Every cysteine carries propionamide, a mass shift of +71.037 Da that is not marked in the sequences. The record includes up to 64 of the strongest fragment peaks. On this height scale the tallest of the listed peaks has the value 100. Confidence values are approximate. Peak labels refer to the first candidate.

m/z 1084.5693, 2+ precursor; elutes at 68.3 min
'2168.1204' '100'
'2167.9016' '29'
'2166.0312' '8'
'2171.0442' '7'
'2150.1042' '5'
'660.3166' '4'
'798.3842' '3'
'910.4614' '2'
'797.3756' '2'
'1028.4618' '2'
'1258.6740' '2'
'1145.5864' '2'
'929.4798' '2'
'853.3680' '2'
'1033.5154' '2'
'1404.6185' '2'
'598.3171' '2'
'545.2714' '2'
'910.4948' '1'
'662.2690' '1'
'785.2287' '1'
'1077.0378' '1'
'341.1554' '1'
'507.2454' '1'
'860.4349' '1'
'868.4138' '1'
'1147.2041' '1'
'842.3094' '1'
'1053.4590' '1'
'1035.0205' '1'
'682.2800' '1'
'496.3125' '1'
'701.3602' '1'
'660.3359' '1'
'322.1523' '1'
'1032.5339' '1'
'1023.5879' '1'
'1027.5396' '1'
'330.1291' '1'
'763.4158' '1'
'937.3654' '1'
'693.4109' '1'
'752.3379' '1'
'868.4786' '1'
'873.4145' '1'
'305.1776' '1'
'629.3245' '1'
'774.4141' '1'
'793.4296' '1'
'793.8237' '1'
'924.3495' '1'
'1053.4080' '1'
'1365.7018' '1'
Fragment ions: 629.3245 b(6), 660.3166 y(6), 797.3756 y(7), 868.4138 b(8)-NH3, 910.4614 y(8), 1035.0205 y(18)^2+, 1145.5864 b(10), 1258.6740 b(11), 2168.1204 parent
Interpretation: VSALEEQQFLIIHPTADEK
Est. probability: 0.90
Modifications: none
Chemical formula: C97H154N24O32
Calculated mass: 2167.1161 Da
Share of listed intensity explained: 53%
Backbone bonds with an ion: 6 of 18
Source protein: A-type potassium channel modulatory protein DPP6 (DPP6, P42658)
Taxon: Homo sapiens
Measured neutral mass: 2167.124 Da
Stretches of unproven order: S2-E6, Q7-L10, P14-K19

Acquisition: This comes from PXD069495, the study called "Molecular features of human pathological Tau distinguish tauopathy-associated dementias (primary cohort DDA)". The sample derives from Homo sapiens. Experimental condition: material: cerebral cortex; clinical group: chronic traumatic encephalopathy; extract: sarkosyl-insoluble fraction. The protein sample was treated with trypsin for digestion. Mass spectrometer: timsTOF Pro.